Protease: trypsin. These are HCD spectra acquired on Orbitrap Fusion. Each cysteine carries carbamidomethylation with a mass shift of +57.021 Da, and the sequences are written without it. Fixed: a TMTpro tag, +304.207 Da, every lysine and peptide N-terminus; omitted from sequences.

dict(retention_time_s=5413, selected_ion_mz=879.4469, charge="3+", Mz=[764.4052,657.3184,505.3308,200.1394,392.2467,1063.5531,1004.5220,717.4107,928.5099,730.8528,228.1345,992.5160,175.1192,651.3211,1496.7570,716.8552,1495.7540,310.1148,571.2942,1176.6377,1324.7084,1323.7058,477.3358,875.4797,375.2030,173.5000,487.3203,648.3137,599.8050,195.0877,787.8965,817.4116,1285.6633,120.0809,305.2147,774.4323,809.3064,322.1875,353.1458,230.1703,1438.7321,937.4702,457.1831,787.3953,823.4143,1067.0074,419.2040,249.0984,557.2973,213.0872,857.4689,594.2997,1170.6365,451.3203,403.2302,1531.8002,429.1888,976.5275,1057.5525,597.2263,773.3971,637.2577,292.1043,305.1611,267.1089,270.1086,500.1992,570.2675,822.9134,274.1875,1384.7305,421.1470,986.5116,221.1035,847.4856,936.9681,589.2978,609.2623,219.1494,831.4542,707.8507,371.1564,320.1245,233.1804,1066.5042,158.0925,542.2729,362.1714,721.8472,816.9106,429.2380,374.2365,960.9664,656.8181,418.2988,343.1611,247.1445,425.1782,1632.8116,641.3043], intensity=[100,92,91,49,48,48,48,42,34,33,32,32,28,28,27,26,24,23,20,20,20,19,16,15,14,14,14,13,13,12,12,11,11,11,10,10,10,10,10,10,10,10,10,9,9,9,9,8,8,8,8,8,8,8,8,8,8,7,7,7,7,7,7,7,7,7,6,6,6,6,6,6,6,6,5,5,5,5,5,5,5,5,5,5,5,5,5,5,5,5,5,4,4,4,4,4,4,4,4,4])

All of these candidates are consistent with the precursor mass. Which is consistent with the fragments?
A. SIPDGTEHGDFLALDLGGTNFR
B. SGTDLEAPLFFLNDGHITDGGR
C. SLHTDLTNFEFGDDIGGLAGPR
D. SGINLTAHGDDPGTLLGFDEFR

A, sequence SIPDGTEHGDFLALDLGGTNFR.

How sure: secure, 99%
Fragment matches: 175.12: y1 | 322.19: y2 | 594.30: y5 | 651.32: y6 | 764.41: y7 | 992.52: y9 | 1063.55: y10 | 1176.64: y11 | 1323.71: y12 | 1438.73: y13 | 1495.75: y14 | 1632.81: y15 | 816.91: y15++ | 1066.50: y20++ | 392.25: b1 | 505.33: b2 | 717.41: b4 | 774.43: b5 | 875.48: b6 | 1004.52: b7 | 571.29: b8++ | 599.81: b9++ | 657.32: b10++ | 730.85: b11++ | 787.40: b12++ | 822.91: b13++ | 936.97: b15++ | 158.09: y1-NH3 | 305.16: y2-NH3 | 419.20: y3-NH3 | 487.32: b2-H2O | 857.47: b6-H2O | 986.51: b7-H2O | 648.31: b10-H2O++ | 721.85: b11-H2O++ | 477.34: a2 | 847.49: a6 | 976.53: a7 | 195.09: int. HG | 213.09: int. PD | 228.13: int. LGG | 249.10: int. EH-H2O | 267.11: int. EH | 270.11: int. PDG | 310.11: int. HGD | 320.12: int. GDF | 343.16: int. DLGG | 371.16: int. PDGT | 425.18: int. GTEH | 457.18: int. HGDF | 500.20: int. PDGTE | 637.26: int. PDGTEH | 120.08: Imm-F | 305.21: whole tag | 787.90: b12++ isotope | 823.41: b13++ isotope | 937.47: b15++ isotope | 1067.01: y20++ isotope | 1324.71: y12 isotope | 1496.76: y14 isotope